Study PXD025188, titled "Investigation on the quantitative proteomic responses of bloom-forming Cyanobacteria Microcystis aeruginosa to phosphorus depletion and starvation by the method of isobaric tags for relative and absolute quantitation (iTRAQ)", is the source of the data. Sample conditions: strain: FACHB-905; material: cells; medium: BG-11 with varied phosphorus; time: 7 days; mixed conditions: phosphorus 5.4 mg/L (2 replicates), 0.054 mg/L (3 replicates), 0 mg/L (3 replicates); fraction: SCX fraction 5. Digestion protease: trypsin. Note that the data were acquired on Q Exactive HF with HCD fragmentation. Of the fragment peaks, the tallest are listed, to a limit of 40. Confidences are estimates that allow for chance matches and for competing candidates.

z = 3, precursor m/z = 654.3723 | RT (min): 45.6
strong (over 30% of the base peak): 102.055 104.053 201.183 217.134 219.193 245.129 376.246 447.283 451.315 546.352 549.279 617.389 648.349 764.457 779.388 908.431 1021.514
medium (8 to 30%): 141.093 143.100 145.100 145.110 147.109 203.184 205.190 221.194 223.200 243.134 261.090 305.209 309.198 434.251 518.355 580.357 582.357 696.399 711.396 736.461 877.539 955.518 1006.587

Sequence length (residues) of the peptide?
It contains 12 residues.

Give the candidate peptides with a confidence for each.
[iTRAQ8plex]-AAVAFLEPFMEK[iTRAQ8plex]
Assignment confidence: 99%

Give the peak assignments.
y_1 at 451.32; y_2 at 580.36; y_3 at 711.40; y_5 at 955.52; b_1 at 376.25; b_2 at 447.28; b_3 at 546.35; b_4 at 617.39; b_5 at 764.46; b_6 at 877.54; b_7 at 1006.59; a_3 at 518.36; a_5 at 736.46; internal-PF-CO at 217.13; internal-LE at 243.13; internal-PF at 245.13; internal-ME at 261.09; immonium E at 102.06; immonium M at 104.05; tag ion at 305.21
Probably co-isolated: [iTRAQ8plex]-EDVMELMLNMK[iTRAQ8plex] (3+, m/z 654.35): b_2 at 549.28; y_2 at 582.36; b_3 at 648.35; y_3 at 696.40; b_4 at 779.39; b_5 at 908.43; b_6 at 1021.51